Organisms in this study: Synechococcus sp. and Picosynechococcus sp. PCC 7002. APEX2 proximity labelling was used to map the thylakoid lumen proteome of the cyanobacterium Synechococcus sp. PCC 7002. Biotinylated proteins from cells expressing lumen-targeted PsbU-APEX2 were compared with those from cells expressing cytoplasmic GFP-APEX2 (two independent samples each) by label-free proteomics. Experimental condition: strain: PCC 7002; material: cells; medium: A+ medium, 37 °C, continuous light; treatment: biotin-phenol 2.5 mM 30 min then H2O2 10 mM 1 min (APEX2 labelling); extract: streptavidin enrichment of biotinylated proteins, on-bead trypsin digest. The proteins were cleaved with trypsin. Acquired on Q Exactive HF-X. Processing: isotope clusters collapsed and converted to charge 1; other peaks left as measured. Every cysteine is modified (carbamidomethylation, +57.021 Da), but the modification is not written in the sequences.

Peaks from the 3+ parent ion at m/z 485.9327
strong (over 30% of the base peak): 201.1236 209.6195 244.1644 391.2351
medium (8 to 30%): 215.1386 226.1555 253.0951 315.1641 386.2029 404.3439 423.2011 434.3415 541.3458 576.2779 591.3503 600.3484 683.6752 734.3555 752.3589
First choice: GIHDLSEITVFPK [90%]
Modified residues: none
Elemental formula: C67H106N16O20
Calculated mass: 1454.7769 Da
Precursor mass error: -0.5 ppm
Intensity explained: 45%
Cleavages seen: 5 of 12
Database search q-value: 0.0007
Observed mass: 1454.776 Da
Order not shown by the fragments: G1-D4, L5-E7, T9-V10, P12-K13
Peak identities:
ion	m/z
y2-H2O	226.1555
y2	244.1644
y3	391.2351
b4	423.2011
y5	591.3503
b7-H2O	734.3555
b7	752.3589